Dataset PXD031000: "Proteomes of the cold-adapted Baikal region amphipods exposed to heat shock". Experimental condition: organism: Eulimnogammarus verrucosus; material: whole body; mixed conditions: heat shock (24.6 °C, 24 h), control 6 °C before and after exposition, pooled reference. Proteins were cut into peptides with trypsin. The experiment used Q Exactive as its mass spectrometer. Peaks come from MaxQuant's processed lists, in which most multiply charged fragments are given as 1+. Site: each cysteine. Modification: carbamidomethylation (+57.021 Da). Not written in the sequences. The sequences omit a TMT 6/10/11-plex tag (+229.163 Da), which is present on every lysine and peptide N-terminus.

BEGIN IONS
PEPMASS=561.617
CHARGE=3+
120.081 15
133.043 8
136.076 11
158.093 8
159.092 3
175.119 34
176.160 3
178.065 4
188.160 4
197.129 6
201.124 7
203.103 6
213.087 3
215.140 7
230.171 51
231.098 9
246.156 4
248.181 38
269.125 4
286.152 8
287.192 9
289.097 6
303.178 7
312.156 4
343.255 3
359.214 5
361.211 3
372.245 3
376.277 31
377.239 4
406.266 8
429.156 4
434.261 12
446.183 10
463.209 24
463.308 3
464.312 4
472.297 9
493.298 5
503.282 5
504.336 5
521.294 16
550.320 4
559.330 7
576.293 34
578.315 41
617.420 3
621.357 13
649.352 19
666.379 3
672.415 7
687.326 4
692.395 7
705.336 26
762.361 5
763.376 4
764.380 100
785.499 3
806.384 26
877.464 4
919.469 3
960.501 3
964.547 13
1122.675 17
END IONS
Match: GFSGADLTEICQR, 50%; or GFSGADITEICQR, 50%
Neutral mass: 1681.829 Da
Peak labels (best match): y1 175.12; y2 303.18; y3 463.21; y4 576.29; y5 705.34; y6 806.38; y7 919.47; b1 287.19; b2 434.26; b3 521.29; b4 578.32; b5 649.35; b6 764.38; b7 877.46; y1-17 158.09; y2-17 286.15; y3-17 446.18; y5-18 687.33; b3-18 503.28; b8-18 960.50; a2 406.27; a3 493.30; a4 550.32; a5 621.36; internal LT-18 197.13; internal TE-28 203.10; internal TE-18 213.09; internal LT 215.14; internal TE 231.10; internal CQ 289.10; Imm-F 120.08; Imm-C(cam) 133.04; tag ion 230.17